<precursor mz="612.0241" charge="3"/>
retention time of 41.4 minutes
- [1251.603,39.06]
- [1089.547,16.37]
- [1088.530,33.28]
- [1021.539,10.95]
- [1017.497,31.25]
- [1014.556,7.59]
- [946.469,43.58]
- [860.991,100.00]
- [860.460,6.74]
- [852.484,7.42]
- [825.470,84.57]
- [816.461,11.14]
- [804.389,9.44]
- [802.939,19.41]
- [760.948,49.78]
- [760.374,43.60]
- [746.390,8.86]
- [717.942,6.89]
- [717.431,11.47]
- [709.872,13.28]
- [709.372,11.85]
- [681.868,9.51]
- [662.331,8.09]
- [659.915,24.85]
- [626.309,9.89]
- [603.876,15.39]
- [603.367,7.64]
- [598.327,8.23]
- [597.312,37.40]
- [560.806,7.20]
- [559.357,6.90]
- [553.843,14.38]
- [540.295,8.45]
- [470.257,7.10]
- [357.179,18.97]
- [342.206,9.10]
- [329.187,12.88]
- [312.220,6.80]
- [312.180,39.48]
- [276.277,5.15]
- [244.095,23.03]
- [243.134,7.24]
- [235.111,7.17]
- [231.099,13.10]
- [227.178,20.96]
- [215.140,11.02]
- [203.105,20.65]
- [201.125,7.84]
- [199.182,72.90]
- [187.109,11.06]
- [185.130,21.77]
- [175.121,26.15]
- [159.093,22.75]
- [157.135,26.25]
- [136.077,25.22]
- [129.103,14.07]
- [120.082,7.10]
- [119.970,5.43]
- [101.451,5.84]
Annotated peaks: y1 +R at 175.12; y9^2+ at 553.84; y11^2+ +LV at 659.92; y12^2+ +D at 717.43; y13^2+ +S at 760.95; y14^2+ +E at 825.47; y15^2+ +A at 860.99; b2 +IA at 185.13; y14-H2O^2+ at 816.46; y15-NH3^2+ at 852.48; a2 at 157.14; Y immonium at 136.08
Rank 1: IAESDLVITTYALLRR 99%
Modified residues: none | Chemical formula: C82H140N22O25 | Share of listed intensity explained: 34% | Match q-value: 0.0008 | Protein match: Helicase (C3Y92_03985, A0A4P6HH53) | Protein positions: 704-719 | Measured neutral mass: 1833.050 Da | Residues whose order the peaks leave open: L6-V7, I8-R15
Another precursor seems to contribute: LLDAGIYAAWYGLDHR, charge 3, m/z 611.99; its peaks: b2 at 227.18; y2 at 312.18; b3 at 342.21; y4 at 540.30; y5 at 597.31; y6 at 760.37; y8 at 1017.50; y9 at 1088.53; y10 at 1251.60

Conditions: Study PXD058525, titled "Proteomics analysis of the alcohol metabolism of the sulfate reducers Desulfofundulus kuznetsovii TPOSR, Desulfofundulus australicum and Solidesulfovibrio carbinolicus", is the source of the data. Sample details: material: cells; genotype: wild type; treatment: electron donor: methanol; dose: 20 mM; medium: sulfate basal medium with cobalt and vitamin B12; time: mid-exponential phase. The digestion used trypsin. The spectra come from Orbitrap Exploris 480, and fragmentation was by HCD.